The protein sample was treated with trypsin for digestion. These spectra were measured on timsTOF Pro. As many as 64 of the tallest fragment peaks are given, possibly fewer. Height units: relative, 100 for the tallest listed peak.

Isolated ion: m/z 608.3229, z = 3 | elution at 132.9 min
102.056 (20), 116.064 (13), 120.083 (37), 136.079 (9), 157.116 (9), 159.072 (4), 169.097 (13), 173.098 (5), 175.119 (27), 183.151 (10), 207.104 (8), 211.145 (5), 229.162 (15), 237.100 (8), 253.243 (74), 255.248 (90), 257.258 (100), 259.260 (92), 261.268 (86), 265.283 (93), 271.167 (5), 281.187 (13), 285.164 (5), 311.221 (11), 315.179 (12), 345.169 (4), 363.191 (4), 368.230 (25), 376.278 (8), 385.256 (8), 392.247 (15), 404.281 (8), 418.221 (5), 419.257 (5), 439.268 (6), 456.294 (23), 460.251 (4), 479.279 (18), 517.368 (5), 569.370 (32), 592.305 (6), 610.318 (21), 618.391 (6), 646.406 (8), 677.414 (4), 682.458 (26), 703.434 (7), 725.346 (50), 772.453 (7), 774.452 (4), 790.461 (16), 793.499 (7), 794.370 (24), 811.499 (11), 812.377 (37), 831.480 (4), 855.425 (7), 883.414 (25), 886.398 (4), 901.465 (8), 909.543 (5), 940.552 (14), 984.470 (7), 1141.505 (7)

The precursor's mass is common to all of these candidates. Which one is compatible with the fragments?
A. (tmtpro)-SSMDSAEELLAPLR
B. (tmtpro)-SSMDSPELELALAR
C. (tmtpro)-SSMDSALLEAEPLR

A, namely (tmtpro)-SSMDSAEELLAPLR. Matching b and y ions: 13 for A, 6 for B and 9 for C.

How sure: very high
Fragment annotation: 102.056 (imm(E)) | 175.119 (y1) | 368.230 (y3-NH3) | 385.256 (y3) | 392.247 (b1) | 439.268 (y4-NH3) | 456.294 (y4) | 479.279 (b2) | 592.305 (b3-H2O) | 610.318 (b3) | 682.458 (y6) | 725.346 (b4) | 793.499 (y7-H2O) | 794.370 (b5-H2O) | 811.499 (y7) | 812.377 (b5) | 855.425 (a6) | 883.414 (b6) | 940.552 (y8) | 1141.505 (b8)